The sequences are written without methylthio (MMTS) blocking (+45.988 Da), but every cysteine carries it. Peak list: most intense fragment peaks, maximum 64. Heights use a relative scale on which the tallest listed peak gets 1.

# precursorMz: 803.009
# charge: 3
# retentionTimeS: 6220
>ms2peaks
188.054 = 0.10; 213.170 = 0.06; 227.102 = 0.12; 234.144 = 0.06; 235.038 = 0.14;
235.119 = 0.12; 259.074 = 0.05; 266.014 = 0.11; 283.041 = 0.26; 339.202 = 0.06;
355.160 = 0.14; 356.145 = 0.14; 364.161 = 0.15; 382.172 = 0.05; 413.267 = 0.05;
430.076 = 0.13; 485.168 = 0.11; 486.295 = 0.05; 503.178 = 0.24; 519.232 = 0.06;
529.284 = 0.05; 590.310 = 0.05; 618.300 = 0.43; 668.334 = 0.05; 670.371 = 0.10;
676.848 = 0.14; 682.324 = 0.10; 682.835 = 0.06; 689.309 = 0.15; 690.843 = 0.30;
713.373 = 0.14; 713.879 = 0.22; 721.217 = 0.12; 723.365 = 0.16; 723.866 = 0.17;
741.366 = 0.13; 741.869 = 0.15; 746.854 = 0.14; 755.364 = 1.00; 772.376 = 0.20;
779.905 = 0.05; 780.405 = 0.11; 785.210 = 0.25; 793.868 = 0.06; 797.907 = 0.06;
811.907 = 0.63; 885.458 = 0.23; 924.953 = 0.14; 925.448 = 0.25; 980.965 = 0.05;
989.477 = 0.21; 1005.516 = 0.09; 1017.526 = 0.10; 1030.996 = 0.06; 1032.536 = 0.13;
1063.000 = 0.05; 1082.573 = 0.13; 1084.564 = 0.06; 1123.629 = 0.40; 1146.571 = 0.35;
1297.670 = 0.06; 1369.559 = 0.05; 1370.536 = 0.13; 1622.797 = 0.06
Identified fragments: 283.041 (y2), 430.076 (y3), 785.210 (y6), 519.232 (b4), 618.300 (b5), 772.376 (b7), 885.458 (b8), 1032.536 (b9), 1146.571 (b10), 690.843 (b12^2+), 755.364 (b13^2+), 1622.797 (b14), 811.907 (b14^2+), 924.953 (b16^2+), 989.477 (b17^2+), 1063.000 (b18^2+), 721.217 (y6-64), 1082.573 (b10-64), 682.324 (b12-17^2+), 746.854 (b13-17^2+), 980.965 (b17-17^2+), 590.310 (a5), 227.102 (internal-PE), 235.119 (internal-PH), 356.145 (internal-PEE), 364.161 (internal-PHE), 503.178 (internal-PEEM[Oxidation]), 925.448 (b16^2+ M+1)
Best candidate: RQM[Oxidation]SVPGIFNPHEIPEEM[Oxidation]CD
Probability: 0.99
Mods: oxidation on M3 and oxidation on M18
Formula: C100H155N27O34S4
Bond coverage: 12 of 19
From protein: Exportin-1 (XPO1, O14980)
Position in protein: 1052-1071
Taxon: Homo sapiens
Measured neutral mass: 2406.005 Da

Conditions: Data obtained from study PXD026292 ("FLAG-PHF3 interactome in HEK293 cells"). Sample source (organism): Homo sapiens. Digestion of the proteins employed trypsin. The instrument in this experiment was Q Exactive; ions were fragmented by HCD.